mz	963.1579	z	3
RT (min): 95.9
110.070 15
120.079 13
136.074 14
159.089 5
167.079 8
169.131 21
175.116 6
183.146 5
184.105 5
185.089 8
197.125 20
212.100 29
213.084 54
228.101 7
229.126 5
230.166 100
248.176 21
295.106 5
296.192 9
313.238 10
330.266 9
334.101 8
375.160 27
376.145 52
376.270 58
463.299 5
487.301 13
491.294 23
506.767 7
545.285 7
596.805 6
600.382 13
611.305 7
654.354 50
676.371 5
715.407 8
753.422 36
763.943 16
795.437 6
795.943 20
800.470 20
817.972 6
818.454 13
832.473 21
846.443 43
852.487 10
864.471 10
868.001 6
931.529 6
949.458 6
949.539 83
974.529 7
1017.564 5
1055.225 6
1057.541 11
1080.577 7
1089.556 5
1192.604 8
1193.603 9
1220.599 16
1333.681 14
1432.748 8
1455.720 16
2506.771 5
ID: MDLEK(tmt)PNYIVPDYMPVVYDK(tmt), 0.99
PTMs: a TMT 6/10/11-plex tag on K5 and a TMT 6/10/11-plex tag on K20
Formula: C128[13C]8H209N25[15N]2O37S2
Explained intensity: 59%
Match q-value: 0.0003
Protein match: Cytoplasmic dynein 1 heavy chain 1 (Dync1h1, Q9JHU4)
Location: 3111-3130
Fragment assignments: 136.074 = imm. Y, 230.166 = whole tag, 296.192 = internal-PVV, 375.160 = internal-PNY, 376.145 = internal-PDY, 376.270 = y1, 491.294 = y2, 600.382 = internal-LEK(tmt), 654.354 = y3, 715.407 = internal-DLEK(tmt), 753.422 = y4, 818.454 = a5, 846.443 = b5, 852.487 = y5, 931.529 = y6-H2O, 949.539 = y6, 1057.541 = b7, 1080.577 = y7, 1192.604 = a8, 1193.603 = a8 13C, 1220.599 = b8, 1333.681 = b9, 1432.748 = b10, 1455.720 = y10

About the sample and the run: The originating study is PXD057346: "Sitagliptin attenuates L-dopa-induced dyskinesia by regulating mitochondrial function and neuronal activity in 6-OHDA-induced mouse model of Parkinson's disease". Sample species: Mus musculus. The sample: run type: fraction series; material: striatum; mixed conditions: vehicle + L-dopa and sitagliptin + L-dopa; fraction: fraction 01. The digest was prepared with trypsin. Data were collected with HCD fragmentation on Orbitrap Exploris 240.